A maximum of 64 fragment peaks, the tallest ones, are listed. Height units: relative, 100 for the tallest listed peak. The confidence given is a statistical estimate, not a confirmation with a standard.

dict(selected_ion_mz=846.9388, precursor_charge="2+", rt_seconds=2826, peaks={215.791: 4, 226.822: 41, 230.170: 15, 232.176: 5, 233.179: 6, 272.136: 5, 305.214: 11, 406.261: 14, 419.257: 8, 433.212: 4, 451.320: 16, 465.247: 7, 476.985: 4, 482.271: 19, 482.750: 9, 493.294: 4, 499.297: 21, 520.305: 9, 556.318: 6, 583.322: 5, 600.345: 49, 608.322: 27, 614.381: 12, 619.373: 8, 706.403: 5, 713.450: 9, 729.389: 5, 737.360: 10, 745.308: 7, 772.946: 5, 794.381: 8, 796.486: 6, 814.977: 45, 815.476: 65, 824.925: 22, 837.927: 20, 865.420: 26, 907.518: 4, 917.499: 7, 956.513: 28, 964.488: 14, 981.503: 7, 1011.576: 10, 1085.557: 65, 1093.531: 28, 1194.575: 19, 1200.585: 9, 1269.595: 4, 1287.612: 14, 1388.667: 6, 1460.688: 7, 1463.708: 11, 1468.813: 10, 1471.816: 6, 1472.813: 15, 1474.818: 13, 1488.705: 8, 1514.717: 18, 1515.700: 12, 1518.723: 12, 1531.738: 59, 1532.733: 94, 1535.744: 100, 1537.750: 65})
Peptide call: [TMTpro]-TSDEGAVETPLNR
ID confidence: 0.99
Modified residues: a TMTpro tag on the N-terminus; Intensity explained: 34%; Bond coverage: 9 of 12; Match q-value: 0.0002; Taxon: Bdellovibrio bacteriovorus
Peak annotations: y2-NH3 = 272.136, intact tag = 305.214, b1 = 406.261, y4-NH3 = 482.271, b2 = 493.294, y4 = 499.297, y5-NH3 = 583.322, y5 = 600.345, b3 = 608.322, y6 = 729.389, b4 = 737.360, b5 = 794.381, prec-H2O^2 = 837.927, b6 = 865.420, y9 = 956.513, b7 = 964.488, y10 = 1085.557, b8 = 1093.531, b9 = 1194.575, y11 = 1200.585, y12-H2O = 1269.595, y12 = 1287.612

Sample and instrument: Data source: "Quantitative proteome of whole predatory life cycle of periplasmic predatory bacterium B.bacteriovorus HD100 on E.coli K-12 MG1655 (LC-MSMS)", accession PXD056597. Species sampled: Bdellovibrio bacteriovorus HD100. Conditions of this sample: strain: HD100 and K-12 MG1655; material: cell pellet; genotype: wild type; medium: Ca/HEPES buffer. Digestion enzyme: trypsin. The instrument in this experiment was Orbitrap Fusion Lumos.